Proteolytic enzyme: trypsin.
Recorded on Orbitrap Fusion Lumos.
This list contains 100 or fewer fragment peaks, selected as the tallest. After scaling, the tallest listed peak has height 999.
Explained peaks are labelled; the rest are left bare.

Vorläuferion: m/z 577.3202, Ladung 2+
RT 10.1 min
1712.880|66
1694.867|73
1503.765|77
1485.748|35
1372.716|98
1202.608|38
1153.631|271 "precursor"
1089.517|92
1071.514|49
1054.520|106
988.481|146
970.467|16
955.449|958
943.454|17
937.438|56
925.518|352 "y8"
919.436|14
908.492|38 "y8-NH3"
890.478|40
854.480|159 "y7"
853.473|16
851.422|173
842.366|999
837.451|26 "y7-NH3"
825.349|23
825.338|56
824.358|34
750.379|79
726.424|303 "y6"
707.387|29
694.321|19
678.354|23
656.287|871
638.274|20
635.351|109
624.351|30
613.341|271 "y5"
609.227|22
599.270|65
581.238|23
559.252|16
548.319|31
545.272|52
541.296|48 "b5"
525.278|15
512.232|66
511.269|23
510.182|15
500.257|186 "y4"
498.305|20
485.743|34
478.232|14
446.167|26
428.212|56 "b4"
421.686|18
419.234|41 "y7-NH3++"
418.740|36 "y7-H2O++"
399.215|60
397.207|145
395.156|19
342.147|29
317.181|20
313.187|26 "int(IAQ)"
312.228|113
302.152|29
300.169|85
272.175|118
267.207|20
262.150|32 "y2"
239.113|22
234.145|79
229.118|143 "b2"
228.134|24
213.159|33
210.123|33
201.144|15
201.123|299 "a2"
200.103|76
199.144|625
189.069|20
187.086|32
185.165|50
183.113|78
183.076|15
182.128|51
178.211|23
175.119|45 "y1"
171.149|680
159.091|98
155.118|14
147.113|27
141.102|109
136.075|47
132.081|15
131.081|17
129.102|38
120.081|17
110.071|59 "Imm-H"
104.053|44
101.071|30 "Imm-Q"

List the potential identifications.
DIAQLLTHSR
P(correct): 99%
Could also be: none